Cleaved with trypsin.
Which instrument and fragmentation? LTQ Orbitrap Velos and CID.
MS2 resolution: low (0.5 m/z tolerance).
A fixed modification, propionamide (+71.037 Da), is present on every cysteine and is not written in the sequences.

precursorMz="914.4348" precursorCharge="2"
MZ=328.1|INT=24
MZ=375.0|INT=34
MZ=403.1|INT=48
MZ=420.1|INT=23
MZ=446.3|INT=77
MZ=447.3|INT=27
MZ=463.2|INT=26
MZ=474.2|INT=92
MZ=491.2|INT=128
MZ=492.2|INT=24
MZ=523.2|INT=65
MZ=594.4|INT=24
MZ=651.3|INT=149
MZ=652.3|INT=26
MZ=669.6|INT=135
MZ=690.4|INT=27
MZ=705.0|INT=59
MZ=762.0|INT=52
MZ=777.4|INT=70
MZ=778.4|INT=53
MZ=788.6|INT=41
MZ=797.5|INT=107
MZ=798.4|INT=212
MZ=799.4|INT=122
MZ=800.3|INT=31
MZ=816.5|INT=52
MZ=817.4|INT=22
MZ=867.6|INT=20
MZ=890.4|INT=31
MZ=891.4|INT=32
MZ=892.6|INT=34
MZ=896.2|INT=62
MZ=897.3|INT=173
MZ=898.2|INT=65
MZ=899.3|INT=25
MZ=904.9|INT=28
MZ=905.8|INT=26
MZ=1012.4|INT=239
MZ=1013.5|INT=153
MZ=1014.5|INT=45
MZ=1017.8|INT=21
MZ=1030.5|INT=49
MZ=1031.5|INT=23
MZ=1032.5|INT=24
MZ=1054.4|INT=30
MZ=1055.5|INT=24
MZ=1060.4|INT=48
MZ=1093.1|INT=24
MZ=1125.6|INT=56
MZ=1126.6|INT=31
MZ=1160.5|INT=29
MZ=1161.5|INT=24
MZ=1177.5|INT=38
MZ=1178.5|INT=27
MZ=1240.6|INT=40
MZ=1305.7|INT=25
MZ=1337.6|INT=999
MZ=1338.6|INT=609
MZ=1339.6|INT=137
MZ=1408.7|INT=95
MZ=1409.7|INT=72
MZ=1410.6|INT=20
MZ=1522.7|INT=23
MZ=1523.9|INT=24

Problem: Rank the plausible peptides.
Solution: {"YAANAPDIDVFGANAYR": "99%"}

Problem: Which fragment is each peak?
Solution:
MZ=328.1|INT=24 ?
MZ=375.0|INT=34 ?
MZ=403.1|INT=48 b4-NH3
MZ=420.1|INT=23 b4
MZ=446.3|INT=77 ?
MZ=447.3|INT=27 ?
MZ=463.2|INT=26 a5
MZ=474.2|INT=92 b5-NH3
MZ=491.2|INT=128 b5
MZ=492.2|INT=24 b5 iso1
MZ=523.2|INT=65 y4
MZ=594.4|INT=24 y5
MZ=651.3|INT=149 y6
MZ=652.3|INT=26 y6 iso1
MZ=669.6|INT=135 y12 2+
MZ=690.4|INT=27 ?
MZ=705.0|INT=59 y13 2+
MZ=762.0|INT=52 y14 2+
MZ=777.4|INT=70 ?
MZ=778.4|INT=53 ?
MZ=788.6|INT=41 ?
MZ=797.5|INT=107 y15 2+
MZ=798.4|INT=212 y7
MZ=799.4|INT=122 ?
MZ=800.3|INT=31 ?
MZ=816.5|INT=52 b8
MZ=817.4|INT=22 b8 iso1
MZ=867.6|INT=20 ?
MZ=890.4|INT=31 ?
MZ=891.4|INT=32 ?
MZ=892.6|INT=34 ?
MZ=896.2|INT=62 ?
MZ=897.3|INT=173 y8
MZ=898.2|INT=65 y8 iso1
MZ=899.3|INT=25 ?
MZ=904.9|INT=28 ?
MZ=905.8|INT=26 ?
MZ=1012.4|INT=239 y9
MZ=1013.5|INT=153 ?
MZ=1014.5|INT=45 ?
MZ=1017.8|INT=21 ?
MZ=1030.5|INT=49 b10
MZ=1031.5|INT=23 b10 iso1
MZ=1032.5|INT=24 ?
MZ=1054.4|INT=30 ?
MZ=1055.5|INT=24 ?
MZ=1060.4|INT=48 ?
MZ=1093.1|INT=24 ?
MZ=1125.6|INT=56 y10
MZ=1126.6|INT=31 y10 iso1
MZ=1160.5|INT=29 b11-NH3
MZ=1161.5|INT=24 b11-NH3 iso1
MZ=1177.5|INT=38 b11
MZ=1178.5|INT=27 b11 iso1
MZ=1240.6|INT=40 y11
MZ=1305.7|INT=25 b13
MZ=1337.6|INT=999 y12
MZ=1338.6|INT=609 y12 iso1
MZ=1339.6|INT=137 ?
MZ=1408.7|INT=95 y13
MZ=1409.7|INT=72 y13 iso1
MZ=1410.6|INT=20 ?
MZ=1522.7|INT=23 y14
MZ=1523.9|INT=24 y14 iso1